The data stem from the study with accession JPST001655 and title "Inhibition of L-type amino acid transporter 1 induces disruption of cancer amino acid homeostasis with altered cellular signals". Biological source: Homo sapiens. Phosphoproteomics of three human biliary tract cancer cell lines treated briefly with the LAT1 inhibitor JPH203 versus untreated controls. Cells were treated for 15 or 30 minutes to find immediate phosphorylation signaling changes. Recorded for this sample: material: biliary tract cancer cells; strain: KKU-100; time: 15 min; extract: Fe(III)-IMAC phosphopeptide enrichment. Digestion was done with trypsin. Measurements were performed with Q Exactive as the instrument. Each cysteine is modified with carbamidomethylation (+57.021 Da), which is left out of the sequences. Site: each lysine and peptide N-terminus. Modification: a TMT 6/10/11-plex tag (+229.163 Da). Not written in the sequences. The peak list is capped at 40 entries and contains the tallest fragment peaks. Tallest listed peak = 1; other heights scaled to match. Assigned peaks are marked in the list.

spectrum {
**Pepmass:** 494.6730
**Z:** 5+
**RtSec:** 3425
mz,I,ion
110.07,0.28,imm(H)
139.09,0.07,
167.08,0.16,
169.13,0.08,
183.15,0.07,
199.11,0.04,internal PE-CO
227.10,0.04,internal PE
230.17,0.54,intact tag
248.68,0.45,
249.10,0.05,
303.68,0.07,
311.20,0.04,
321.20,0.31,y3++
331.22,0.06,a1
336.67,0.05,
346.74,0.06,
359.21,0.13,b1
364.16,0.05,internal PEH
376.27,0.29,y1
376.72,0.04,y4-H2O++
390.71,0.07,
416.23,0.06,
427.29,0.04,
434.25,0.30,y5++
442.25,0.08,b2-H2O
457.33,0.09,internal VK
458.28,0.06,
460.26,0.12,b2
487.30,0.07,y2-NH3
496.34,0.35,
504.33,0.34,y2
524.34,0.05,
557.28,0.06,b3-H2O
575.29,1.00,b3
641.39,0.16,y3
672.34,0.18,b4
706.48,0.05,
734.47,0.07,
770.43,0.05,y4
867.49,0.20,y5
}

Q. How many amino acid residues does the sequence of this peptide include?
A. 15 amino acid residues.

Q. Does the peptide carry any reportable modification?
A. Yes. On the peptide: phosphorylation on S7.

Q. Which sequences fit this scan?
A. ETDPVKS(ph)PPLPEHQK, 99%